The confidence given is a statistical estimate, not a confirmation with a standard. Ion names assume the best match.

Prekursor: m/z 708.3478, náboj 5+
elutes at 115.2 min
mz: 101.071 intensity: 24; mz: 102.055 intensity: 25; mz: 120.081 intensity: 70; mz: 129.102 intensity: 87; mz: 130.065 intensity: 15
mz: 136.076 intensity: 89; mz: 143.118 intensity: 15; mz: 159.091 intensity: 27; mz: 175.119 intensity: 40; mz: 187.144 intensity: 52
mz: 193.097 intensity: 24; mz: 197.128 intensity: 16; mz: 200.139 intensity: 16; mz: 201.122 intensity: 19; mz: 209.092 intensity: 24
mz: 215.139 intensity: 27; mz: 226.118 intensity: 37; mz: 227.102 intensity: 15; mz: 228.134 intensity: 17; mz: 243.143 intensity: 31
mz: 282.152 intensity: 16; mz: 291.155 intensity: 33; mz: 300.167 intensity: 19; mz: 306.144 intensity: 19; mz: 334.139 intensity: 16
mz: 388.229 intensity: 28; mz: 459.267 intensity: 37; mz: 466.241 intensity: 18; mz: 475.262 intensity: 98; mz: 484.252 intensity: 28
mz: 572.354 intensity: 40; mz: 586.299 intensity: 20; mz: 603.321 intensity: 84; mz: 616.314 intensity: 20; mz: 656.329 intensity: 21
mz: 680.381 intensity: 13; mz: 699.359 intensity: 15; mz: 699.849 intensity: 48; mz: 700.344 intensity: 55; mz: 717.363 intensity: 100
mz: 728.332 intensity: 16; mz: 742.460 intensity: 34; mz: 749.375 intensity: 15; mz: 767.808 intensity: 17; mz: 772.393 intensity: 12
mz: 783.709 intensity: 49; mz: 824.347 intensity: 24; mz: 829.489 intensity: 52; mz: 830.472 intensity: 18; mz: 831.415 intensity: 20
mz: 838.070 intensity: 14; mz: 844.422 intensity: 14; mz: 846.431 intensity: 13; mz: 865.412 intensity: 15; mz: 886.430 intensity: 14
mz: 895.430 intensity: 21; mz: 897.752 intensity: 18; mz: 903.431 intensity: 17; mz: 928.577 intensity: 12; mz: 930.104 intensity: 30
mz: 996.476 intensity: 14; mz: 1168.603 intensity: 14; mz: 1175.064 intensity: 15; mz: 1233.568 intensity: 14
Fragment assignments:
101.071 → imm(Q)
102.055 → imm(E)
120.081 → imm(F)
159.091 → imm(W)
175.119 → y(1)
197.128 → int. PV
200.139 → int. NL-CO
209.092 → int. PE-H2O
226.118 → b(2)-NH3
227.102 → int. PE
228.134 → int. NL
243.143 → b(2)
291.155 → b(6) 2+
300.167 → b(3)
388.229 → y(3)
466.241 → b(14) 3+
475.262 → y(4)
484.252 → b(5)
586.299 → y(5)-NH3
603.321 → y(5)
699.359 → y(6)-H2O
700.344 → y(6)-NH3
717.363 → y(6)
772.393 → b(15) 2+
865.412 → b(23) 3+
895.430 → y(22) 3+
903.431 → b(24) 3+
Likeliest peptide: NKGPSPVSSEGIKDFFSM(ox)KPEWENLNQSNVR (secure, 99%)
PTMs: oxidation on M18; Monoisotopic mass: 3536.6994 Da; Intensity explained: 48%; Backbone bonds with an ion: 14 of 30; Protein: Solute carrier family 12 member 5 (Slc12a5, Q91V14); Observed mass: 3536.703 Da
Probably mixed in: VTNDARENEM(ox)DENLEQVSGIIGNLR/4 at m/z 708.84, with b(2) 201.122, y(4) 459.267, y(5) 572.354, y(7) 742.460, y(8) 829.489

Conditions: Derived from Mus musculus. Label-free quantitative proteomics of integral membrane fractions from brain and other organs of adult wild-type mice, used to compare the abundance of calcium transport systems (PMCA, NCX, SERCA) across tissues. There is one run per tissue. Sample details: genotype: wild type; material: forebrain; extract: integral membrane fraction (carbonate-extracted); time: adult. Enzymatic digestion was performed using trypsin.